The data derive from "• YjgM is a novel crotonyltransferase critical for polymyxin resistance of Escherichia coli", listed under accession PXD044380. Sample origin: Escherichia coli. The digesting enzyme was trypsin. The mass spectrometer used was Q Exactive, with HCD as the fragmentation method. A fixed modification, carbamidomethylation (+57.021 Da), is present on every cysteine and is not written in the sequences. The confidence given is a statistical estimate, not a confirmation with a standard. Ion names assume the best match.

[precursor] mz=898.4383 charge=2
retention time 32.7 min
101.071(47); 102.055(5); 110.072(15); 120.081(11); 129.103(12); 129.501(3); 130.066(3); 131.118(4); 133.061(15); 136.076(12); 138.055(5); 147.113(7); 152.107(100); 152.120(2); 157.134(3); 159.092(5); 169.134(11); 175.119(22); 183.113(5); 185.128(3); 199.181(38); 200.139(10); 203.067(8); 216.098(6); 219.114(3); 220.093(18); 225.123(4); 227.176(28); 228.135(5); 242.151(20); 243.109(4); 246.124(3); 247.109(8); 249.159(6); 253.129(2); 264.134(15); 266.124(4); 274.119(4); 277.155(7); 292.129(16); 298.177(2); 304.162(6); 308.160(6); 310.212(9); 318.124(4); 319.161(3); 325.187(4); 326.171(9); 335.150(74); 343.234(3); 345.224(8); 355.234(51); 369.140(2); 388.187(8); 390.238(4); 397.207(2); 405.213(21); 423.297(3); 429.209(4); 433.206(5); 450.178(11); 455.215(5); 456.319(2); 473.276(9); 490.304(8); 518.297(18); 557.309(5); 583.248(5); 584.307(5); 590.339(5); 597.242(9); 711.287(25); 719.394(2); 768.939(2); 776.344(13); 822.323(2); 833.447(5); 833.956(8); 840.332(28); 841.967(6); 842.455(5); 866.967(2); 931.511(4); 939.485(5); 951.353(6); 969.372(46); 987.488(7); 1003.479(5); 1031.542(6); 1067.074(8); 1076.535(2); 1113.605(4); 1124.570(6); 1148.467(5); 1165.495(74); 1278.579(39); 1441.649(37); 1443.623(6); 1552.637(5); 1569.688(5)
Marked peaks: imm. Q 101.071; imm. E 102.055; imm. F 120.081; imm. Y 136.076; y1 175.119; a2 199.181; b2 227.176; int(LQ) 242.151; int(YI-CO) 249.159; int(QY-CO) 264.134; int(YI) 277.155; int(QY) 292.129; int(K[+68.0262]E-CO) 298.177; int(K[+68.0262]E-H2O) 308.160; int(IK[+68.0262]) 310.212; y2-NH3 318.124; int(K[+68.0262]E) 326.171; y2 335.150; b3 355.234; int(LQY) 405.213; y3 450.178; int(K[+68.0262]EE) 455.215; int(YIK[+68.0262]) 473.276; a4 490.304; b4 518.297; y8++ 583.248; y4 597.242; y5 711.287; y11-H2O++ 776.344; y6-H2O 822.323; y6 840.332; y7 969.372; y8-NH3 1148.467; y8 1165.495; y9 1278.579; y10 1441.649; y11 1569.688
Matches:
#1 LLQYIK[+68.0262]EENFDCR, probability 0.99
Molecular formula: C80H122N20O25S; Calculated mass: 1794.8611 Da; Intensity explained: 63%; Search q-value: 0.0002; Protein match: ATP-dependent RNA helicase SrmB (srmB, P21507); Measured neutral mass: 1794.862 Da; Residues whose order the peaks leave open: none